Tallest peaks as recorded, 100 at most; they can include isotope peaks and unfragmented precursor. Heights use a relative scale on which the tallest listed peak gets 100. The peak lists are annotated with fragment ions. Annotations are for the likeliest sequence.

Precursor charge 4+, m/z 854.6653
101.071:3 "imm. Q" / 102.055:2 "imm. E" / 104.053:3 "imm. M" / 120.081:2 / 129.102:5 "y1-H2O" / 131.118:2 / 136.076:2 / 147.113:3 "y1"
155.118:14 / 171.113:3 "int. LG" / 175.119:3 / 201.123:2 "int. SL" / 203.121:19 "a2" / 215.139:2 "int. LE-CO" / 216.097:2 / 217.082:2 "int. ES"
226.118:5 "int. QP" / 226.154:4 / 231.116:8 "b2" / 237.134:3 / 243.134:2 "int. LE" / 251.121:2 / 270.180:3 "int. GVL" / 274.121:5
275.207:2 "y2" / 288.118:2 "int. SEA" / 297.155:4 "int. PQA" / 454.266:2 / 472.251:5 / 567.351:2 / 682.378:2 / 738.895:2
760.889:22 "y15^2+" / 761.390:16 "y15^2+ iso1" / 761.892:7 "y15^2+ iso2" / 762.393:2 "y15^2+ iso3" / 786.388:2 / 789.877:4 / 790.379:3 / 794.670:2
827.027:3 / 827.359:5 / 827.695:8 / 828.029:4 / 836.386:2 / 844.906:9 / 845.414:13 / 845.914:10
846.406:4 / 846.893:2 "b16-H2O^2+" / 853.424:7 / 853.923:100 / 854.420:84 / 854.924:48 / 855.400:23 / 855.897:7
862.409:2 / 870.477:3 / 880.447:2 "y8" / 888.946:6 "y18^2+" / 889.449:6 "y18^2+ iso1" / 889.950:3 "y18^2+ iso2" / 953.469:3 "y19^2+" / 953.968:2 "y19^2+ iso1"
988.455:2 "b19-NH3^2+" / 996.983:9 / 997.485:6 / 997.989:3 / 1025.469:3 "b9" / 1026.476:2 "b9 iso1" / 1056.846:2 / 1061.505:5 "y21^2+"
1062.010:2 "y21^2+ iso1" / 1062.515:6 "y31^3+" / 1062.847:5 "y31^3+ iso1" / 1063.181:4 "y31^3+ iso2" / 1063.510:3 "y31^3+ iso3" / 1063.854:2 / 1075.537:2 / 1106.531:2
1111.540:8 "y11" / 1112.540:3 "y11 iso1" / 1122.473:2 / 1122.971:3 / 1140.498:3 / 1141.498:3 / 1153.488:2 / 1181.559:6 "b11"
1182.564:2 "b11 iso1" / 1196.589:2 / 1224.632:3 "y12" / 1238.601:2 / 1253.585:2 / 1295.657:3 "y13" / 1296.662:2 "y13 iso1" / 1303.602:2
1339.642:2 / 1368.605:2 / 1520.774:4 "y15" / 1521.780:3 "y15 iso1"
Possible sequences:
1. VMSNLVEHN(+0.98)GVLESEAGQPQALGSSGTC(+57.02)SSLKK (0.80)
2. VMSN(+0.98)LVEHNGVLESEAGQPQALGSSGTC(+57.02)SSLKK (0.15)
Source protein: Ribosomal RNA processing protein 1 homolog B (RRP1B, Q14684)
Organism: Homo sapiens

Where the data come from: The sample originates from Homo sapiens. Proteins were subjected to digestion with trypsin. Fragmentation method: HCD.